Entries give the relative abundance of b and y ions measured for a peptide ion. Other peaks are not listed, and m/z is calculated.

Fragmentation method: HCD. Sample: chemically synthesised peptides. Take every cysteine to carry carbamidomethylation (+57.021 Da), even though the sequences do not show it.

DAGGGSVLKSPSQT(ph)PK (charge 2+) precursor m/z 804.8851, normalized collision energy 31
• 147.113 (0.34) [y1]
• 244.166 (1.00) [y2]
• 358.136 (0.14) [b5]
• 445.168 (0.23) [b6]
• 544.236 (0.36) [b7]
• 626.321 (0.11) [y11^2]
• 640.270 (0.19) [y5]
• 654.832 (0.10) [y12^2]
• 657.320 (0.16) [b8]
• 683.342 (0.14) [y13^2]
• 711.853 (0.26) [y14^2]
• 737.323 (0.58) [y6]
• 747.372 (0.51) [y15^2]
• 824.355 (0.67) [y7]
• 872.447 (0.47) [b10]
• 952.450 (0.51) [y8]
• 1065.534 (0.50) [y9]
• 1184.591 (0.11) [b13]

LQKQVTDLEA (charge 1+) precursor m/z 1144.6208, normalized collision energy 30
• 242.150 (0.50) [b2]
• 370.245 (0.16) [b3]
• 498.303 (1.00) [b4]
• 597.372 (0.60) [b5]
• 698.420 (0.20) [b6]
• 775.383 (0.06) [y7]
• 813.446 (0.34) [b7]
• 903.478 (0.40) [y8]
• 926.531 (0.38) [b8]
• 1055.573 (0.29) [b9]

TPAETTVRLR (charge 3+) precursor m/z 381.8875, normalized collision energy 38
• 175.119 (0.24) [y1]
• 199.108 (0.04) [b2]
• 272.190 (0.03) [y4^2]
• 288.203 (0.09) [y2]
• 322.714 (0.04) [y5^2]
• 373.238 (0.30) [y6^2]
• 437.759 (0.26) [y7^2]
• 444.304 (0.02) [y3]
• 473.277 (1.00) [y8^2]
• 521.804 (0.13) [y9^2]
• 543.373 (0.03) [y4]
• 644.420 (0.04) [y5]
• 745.468 (0.07) [y6]
• 874.510 (0.03) [y7]
• 945.548 (0.03) [y8]

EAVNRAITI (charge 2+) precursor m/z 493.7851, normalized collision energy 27
• 132.102 (0.46) [y1]
• 201.087 (0.19) [b2]
• 233.150 (1.00) [y2]
• 300.155 (0.02) [b3]
• 321.172 (0.03) [b6^2]
• 346.234 (0.01) [y3]
• 377.714 (0.02) [b7^2]
• 393.745 (0.01) [y7^2]
• 428.238 (0.06) [b8^2]
• 570.299 (0.04) [b5]
• 573.372 (0.05) [y5]
• 641.337 (0.16) [b6]
• 687.415 (0.33) [y6]
• 754.421 (0.70) [b7]
• 786.483 (0.36) [y7]
• 855.468 (0.30) [b8]
• 857.520 (0.04) [y8]

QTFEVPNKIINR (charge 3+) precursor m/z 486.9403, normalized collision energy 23
• 230.114 (0.05) [b2]
• 289.162 (0.02) [y2]
• 379.238 (0.02) [y6^2]
• 402.246 (0.15) [y3]
• 427.764 (1.00) [y7^2]
• 477.298 (0.63) [y8^2]
• 515.330 (0.10) [y4]
• 541.819 (0.34) [y9^2]
• 615.354 (0.39) [y10^2]
• 665.878 (0.10) [y11^2]

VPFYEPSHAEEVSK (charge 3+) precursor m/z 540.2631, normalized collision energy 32
• 147.113 (0.85) [y1]
• 197.128 (0.35) [b2]
• 234.145 (0.47) [y2]
• 333.213 (0.18) [y3]
• 344.197 (0.05) [b3]
• 400.201 (0.33) [y7^2]
• 462.256 (0.10) [y4]
• 492.243 (0.93) [y9^2]
• 556.765 (0.20) [y10^2]
• 591.298 (0.18) [y5]
• 636.303 (0.05) [b5]
• 638.296 (0.88) [y11^2]
• 643.788 (0.12) [b11^2]
• 662.336 (0.50) [y6]
• 711.830 (1.00) [y12^2]
• 760.357 (0.35) [y13^2]
• 799.394 (0.18) [y7]
• 820.388 (0.05) [b7]
• 983.479 (0.95) [y9]
• 1112.522 (0.12) [y10]
• 1275.585 (0.10) [y11]
• 1286.569 (0.03) [b11]

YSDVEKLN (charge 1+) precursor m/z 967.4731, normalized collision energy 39
• 133.061 (0.05) [y1]
• 246.145 (0.07) [y2]
• 251.103 (0.14) [b2]
• 366.130 (1.00) [b3]
• 374.240 (0.34) [y3]
• 465.198 (0.19) [b4]
• 594.241 (0.13) [b5]
• 722.336 (0.06) [b6]
• 835.420 (0.38) [b7]